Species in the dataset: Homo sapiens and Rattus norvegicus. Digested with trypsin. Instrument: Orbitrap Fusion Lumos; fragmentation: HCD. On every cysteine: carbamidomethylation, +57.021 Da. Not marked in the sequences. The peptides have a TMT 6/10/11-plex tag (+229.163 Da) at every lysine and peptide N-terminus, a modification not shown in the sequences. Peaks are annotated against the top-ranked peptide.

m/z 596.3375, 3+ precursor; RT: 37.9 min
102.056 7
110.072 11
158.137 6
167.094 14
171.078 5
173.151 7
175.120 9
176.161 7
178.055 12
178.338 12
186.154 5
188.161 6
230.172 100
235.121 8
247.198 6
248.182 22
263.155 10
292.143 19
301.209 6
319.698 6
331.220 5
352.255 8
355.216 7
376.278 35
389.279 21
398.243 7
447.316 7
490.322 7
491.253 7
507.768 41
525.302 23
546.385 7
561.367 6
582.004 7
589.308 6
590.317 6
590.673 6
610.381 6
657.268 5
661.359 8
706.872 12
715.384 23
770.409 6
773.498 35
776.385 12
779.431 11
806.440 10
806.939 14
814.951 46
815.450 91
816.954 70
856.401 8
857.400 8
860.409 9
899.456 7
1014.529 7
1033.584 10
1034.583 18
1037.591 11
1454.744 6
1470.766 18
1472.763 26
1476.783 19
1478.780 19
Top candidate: unknown
Precursor neutral mass: 1785.991 Da